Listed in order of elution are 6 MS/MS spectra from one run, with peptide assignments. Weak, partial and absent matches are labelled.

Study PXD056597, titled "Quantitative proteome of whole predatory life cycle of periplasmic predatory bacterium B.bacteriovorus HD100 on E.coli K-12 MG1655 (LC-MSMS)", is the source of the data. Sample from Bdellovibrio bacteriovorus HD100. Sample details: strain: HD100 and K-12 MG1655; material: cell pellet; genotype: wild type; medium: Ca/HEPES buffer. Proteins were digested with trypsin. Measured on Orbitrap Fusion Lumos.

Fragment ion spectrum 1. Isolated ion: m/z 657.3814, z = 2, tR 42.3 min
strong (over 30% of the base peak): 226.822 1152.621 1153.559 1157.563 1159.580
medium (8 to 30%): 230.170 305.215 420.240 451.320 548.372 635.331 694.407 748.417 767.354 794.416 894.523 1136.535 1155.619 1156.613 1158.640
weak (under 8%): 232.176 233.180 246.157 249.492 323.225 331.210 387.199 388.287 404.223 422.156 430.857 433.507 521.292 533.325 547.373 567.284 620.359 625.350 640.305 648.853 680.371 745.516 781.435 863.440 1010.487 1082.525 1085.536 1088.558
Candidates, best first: {"[+304.2071]-DLSGGEK[+304.2071]": "30%"}
Assigned peaks: 420.240 -> b1, 451.320 -> y1, 305.215 -> tag ion, 694.407 -> y4, 894.523 -> y6, 781.435 -> y5, 533.325 -> b2, 620.359 -> b3, 863.440 -> b6
Likely also present: [+304.2071]-SENLYSAAR [z=2] - 246.157 -> y2, 404.223 -> y4, 521.292 -> b2, 567.284 -> y5, 635.331 -> b3, 680.371 -> y6, 748.417 -> b4, 794.416 -> y7

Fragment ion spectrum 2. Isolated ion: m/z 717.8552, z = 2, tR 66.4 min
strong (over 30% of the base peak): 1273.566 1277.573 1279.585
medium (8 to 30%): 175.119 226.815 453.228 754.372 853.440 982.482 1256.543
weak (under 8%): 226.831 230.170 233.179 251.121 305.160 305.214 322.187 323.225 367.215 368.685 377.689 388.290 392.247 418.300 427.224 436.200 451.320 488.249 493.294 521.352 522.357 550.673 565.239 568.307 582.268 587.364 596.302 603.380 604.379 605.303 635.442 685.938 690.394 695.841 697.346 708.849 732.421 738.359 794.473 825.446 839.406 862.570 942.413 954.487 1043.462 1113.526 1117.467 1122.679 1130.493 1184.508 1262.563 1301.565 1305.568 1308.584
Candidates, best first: none found

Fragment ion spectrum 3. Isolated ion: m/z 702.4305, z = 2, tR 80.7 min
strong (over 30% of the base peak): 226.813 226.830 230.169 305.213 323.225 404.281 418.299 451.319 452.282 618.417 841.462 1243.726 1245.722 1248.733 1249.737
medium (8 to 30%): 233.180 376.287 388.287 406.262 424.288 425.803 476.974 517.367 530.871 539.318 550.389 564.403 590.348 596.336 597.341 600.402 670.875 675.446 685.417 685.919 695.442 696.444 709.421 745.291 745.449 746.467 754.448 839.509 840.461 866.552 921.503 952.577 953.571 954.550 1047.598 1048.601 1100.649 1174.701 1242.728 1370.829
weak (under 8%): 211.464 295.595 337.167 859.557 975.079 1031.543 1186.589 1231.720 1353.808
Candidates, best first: {"[+304.2071]-FSGLMLK[+304.2071]": "90%"}
Modifications: a TMTpro tag on the N-terminus and a TMTpro tag on K7; Calculated monoisotopic mass: 1402.8503 Da; Precursor error: -2.8 ppm; Organism: Bdellovibrio bacteriovorus
Assigned peaks: 451.319 -> y1, 305.213 -> tag ion, 452.282 -> b1, 709.421 -> b4, 564.403 -> y2, 840.461 -> b5, 952.577 -> y6, 539.318 -> b2, 596.336 -> b3, 424.288 -> a1, 695.442 -> y3

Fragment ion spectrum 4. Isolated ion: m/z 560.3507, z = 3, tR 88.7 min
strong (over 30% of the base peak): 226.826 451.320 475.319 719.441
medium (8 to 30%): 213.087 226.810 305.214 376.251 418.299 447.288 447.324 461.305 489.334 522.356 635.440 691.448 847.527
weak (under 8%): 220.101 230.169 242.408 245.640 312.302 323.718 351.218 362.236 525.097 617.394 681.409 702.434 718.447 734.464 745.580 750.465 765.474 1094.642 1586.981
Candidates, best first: {"[+304.2071]-GIPFLPDLAK[+304.2071]": "99%"}
Modifications: a TMTpro tag on the N-terminus and a TMTpro tag on K10; Calculated monoisotopic mass: 1678.0315 Da; Precursor error: -0.7 ppm; Organism: Bdellovibrio bacteriovorus
Assigned peaks: 475.319 -> b2, 719.441 -> b4, 451.320 -> y1, 522.356 -> y2, 635.440 -> y3, 847.527 -> y5, 691.448 -> a4, 305.214 -> tag ion, 447.324 -> a2, 362.236 -> b1, 750.465 -> y4

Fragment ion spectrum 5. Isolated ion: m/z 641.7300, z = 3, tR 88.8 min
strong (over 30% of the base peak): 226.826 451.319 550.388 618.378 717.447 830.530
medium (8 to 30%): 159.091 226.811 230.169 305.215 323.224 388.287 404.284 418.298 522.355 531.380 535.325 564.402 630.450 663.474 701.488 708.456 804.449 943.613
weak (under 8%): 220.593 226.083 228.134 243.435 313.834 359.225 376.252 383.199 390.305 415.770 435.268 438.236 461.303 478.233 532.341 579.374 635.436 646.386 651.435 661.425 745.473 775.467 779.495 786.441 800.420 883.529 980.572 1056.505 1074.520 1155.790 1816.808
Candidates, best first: {"[+304.2071]-ALEVLINSAGSIK[+304.2071]": "99%"}
Modifications: a TMTpro tag on the N-terminus and a TMTpro tag on K13; Calculated monoisotopic mass: 1922.1698 Da; Precursor error: -0.8 ppm; Organism: Bdellovibrio bacteriovorus
Assigned peaks: 451.319 -> y1, 717.447 -> b4, 830.530 -> b5, 618.378 -> b3, 708.456 -> y4, 564.402 -> y2, 305.215 -> tag ion, 943.613 -> b6, 779.495 -> y5, 651.435 -> y3, 376.252 -> b1, 980.572 -> y7, 228.134 -> internal IN

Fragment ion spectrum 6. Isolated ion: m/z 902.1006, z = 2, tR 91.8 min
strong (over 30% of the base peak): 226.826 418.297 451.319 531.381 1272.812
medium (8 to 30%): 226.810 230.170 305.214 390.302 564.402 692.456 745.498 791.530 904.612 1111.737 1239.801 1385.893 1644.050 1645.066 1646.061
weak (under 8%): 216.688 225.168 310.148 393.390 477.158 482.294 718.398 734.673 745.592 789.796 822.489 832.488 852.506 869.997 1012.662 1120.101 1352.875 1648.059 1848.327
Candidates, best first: {"[+304.2071]-LIPASLLVQLK[+304.2071]": "95%"}
Modifications: a TMTpro tag on the N-terminus and a TMTpro tag on K11; Calculated monoisotopic mass: 1802.1890 Da; Precursor error: -1.3 ppm; Organism: Bdellovibrio bacteriovorus
Assigned peaks: 531.381 -> b2, 418.297 -> b1, 1272.812 -> y9, 451.319 -> y1, 692.456 -> y3, 791.530 -> y4, 564.402 -> y2, 390.302 -> a1, 1239.801 -> b9, 904.612 -> y5, 1111.737 -> b8, 1385.893 -> y10, 305.214 -> tag ion, 482.294 -> internal PASLL, 1012.662 -> b7, 1352.875 -> b10